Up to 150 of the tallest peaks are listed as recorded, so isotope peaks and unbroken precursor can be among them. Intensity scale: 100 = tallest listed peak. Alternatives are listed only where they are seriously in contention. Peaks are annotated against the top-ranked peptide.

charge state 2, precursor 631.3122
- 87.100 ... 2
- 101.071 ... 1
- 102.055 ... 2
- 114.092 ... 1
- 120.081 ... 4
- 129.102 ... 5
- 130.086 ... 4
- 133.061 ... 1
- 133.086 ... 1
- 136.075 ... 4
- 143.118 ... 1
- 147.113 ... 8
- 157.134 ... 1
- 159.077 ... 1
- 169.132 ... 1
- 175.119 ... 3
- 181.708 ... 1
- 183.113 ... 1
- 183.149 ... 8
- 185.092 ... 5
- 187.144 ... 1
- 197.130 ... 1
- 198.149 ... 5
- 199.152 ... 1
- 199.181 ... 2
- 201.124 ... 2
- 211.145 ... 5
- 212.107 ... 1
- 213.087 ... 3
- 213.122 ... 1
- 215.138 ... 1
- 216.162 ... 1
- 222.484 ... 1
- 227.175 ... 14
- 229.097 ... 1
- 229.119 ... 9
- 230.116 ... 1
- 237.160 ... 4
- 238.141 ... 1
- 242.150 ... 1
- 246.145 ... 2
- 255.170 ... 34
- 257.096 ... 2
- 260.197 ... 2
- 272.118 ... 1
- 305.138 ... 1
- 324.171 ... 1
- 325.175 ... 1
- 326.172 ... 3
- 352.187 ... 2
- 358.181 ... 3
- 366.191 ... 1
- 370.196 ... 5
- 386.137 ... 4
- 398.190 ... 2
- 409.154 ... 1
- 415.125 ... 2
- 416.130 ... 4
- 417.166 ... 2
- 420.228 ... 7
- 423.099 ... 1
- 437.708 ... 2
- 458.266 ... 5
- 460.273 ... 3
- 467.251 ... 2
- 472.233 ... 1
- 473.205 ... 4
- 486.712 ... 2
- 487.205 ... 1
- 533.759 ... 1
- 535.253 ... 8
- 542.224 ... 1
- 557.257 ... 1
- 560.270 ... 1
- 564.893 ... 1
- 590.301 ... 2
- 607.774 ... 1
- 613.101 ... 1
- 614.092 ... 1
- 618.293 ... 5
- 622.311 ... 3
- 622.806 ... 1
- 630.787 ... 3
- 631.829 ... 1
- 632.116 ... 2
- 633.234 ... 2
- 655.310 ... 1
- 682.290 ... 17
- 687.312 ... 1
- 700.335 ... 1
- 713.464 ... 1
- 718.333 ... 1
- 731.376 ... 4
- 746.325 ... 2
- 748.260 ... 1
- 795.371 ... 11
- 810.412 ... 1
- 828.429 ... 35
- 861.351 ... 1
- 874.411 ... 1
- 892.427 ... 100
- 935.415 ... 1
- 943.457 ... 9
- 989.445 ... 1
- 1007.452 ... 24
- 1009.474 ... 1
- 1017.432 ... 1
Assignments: 147.113 y1+ +K; 260.197 y2+ +L; 420.228 y3+ +C(cam); 535.253 y4+ +D; 682.290 y5+ +M(ox); 795.371 y6+ +L; 398.190 y6++; 892.427 y7+ +P; 1007.452 y8+ +D; 255.170 b2+ +(fo)-LI; 370.196 b3+ +D; 467.251 b4+ +P; 129.102 y1-H2O+; 130.086 y1-NH3+; 618.293 y5-CH4SO+; 731.376 y6-CH4SO+; 366.191 y6-CH4SO++; 828.429 y7-CH4SO+; 874.411 y7-H2O+; 437.708 y7-H2O++; 943.457 y8-CH4SO+; 989.445 y8-H2O+; 237.160 b2-H2O+; 352.187 b3-H2O+; 114.092 a1+; 227.175 a2+; 622.311 parent-H2O++; 183.149 int(PL-CO); 185.092 int(DP-CO); 201.124 int(ID-CO); 211.145 int(PL); 213.087 int(DP); 229.119 int(ID); 326.172 int(IDP); 358.181 int(PLM(ox)); 423.099 int(M(ox)DC(cam)); 473.205 int(DPLM(ox)); 633.234 int(PLM(ox)DC(cam)); 746.325 int(PLM(ox)DC(cam)L)
Candidate: (fo)-LIDPLM(ox)DC(cam)LK
Confidence: fair
Neutral mass: 1260.610 Da

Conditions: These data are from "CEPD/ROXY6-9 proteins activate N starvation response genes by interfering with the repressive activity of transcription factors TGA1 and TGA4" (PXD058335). Organism: Arabidopsis thaliana. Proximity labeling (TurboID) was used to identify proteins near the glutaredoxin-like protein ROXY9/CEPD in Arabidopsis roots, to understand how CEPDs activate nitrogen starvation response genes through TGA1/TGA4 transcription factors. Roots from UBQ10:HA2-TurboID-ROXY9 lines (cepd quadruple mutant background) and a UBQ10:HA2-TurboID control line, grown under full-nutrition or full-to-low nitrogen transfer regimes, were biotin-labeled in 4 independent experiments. Sample conditions: strain: Col-0; material: root; treatment: biotin 150 µM, 1 h; extract: streptavidin pull-down of biotinylated proteins. Protein digestion was performed with trypsin. The experiment used Q Exactive HF as its mass spectrometer. Charge deconvolution was applied to those fragments whose charge was readable.